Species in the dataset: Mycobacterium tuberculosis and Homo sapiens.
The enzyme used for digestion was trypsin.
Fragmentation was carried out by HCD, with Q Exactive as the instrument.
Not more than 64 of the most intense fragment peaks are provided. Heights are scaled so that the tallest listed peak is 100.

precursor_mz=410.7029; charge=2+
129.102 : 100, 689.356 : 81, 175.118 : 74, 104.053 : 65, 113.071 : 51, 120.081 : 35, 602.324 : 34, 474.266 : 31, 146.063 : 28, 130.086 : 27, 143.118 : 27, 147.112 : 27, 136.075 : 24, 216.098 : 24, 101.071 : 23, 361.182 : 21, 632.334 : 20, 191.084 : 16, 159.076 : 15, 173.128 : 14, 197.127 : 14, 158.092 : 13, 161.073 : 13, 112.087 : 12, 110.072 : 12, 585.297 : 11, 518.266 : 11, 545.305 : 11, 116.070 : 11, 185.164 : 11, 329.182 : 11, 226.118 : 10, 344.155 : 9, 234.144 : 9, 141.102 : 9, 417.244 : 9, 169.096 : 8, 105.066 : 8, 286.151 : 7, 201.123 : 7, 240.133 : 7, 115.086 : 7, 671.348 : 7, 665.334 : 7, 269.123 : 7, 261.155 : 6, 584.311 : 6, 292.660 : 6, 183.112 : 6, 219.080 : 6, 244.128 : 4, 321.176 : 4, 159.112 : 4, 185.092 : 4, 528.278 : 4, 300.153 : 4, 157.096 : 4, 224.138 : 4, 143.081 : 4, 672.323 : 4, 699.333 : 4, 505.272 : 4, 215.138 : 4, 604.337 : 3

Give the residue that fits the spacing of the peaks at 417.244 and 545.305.
Observed 128.061, residue mass 128.059, matched to glutamine (Q).

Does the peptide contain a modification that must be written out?
No.

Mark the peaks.
  175.118 y1 +R
  417.244 y3 +LE
  545.305 y4 +Q
  602.324 y5 +G
  689.356 y6 +S
  219.080 b2 +MS
  158.092 y1-NH3
  286.151 y2-H2O
  528.278 y4-NH3
  584.311 y5-H2O
  585.297 y5-NH3
  292.660 y5-H2O^2
  671.348 y6-H2O
  672.323 y6-NH3
  191.084 a2
  101.071 imm. Q
  104.053 imm. M
  112.087 imm. R-NH3

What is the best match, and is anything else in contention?
MSGQLER
Probability: 99%

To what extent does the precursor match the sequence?
+0.4 ppm, based on a calculated m/z of 410.7027.